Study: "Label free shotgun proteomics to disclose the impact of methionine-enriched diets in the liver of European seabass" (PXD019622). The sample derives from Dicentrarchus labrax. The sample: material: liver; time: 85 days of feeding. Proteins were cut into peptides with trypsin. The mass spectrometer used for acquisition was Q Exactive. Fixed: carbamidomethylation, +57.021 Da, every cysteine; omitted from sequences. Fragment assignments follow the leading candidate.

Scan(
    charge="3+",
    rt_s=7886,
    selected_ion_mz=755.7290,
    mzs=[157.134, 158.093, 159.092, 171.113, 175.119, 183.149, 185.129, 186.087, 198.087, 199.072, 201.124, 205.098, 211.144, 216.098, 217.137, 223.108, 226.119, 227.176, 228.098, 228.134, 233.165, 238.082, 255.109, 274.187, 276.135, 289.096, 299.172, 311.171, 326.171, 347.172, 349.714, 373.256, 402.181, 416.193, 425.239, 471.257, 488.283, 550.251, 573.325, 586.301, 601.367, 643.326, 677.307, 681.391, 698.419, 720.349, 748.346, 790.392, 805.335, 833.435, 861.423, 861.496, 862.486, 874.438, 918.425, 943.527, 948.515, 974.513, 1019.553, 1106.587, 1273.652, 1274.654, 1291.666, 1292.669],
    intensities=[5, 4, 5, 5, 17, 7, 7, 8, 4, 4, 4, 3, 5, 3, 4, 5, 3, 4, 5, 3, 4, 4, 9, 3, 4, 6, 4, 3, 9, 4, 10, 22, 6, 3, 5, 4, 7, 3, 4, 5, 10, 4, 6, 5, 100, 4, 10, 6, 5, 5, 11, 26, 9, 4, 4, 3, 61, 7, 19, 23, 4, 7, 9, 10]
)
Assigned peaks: 175.119 is y1+, 274.187 is y2+, 373.256 is y3+, 488.283 is y4+, 601.367 is y5+, 698.419 is y6+, 349.714 is y6++, 948.515 is y8+, 1019.553 is y9+, 1106.587 is y10+, 1291.666 is y12+, 185.129 is b2+, 748.346 is b8+, 861.423 is b9+, 974.513 is b10+, 158.093 is y1-NH3+, 471.257 is y4-NH3+, 681.391 is y6-NH3+, 1273.652 is y12-H2O+, 157.134 is a2+, 720.349 is a8+, 833.435 is a9+, 171.113 is int GL, 183.149 is int PL-CO, 186.087 is int GQ, 198.087 is int QS-H2O, 205.098 is int FG, 211.144 is int PL, 216.098 is int QS, 227.176 is int LI, 276.135 is int AFG, 289.096 is int GAC, 299.172 is int IGQ, 326.171 is int PLD, 347.172 is int AFGA, 402.181 is int CAGL, 425.239 is int PLDV, 1274.654 is y12-H2O+ isotope, 1292.669 is y12+ isotope
Peptide: LAFGACAGLIGQSASYPLDVVR
Match probability: 0.99
Theoretical neutral mass: 2264.1623 Da
Bond coverage: 13 of 21
Organism: Dicentrarchus labrax
Order taken from the database: L1-A2, F3-G8, G11-Q12, S15-Y16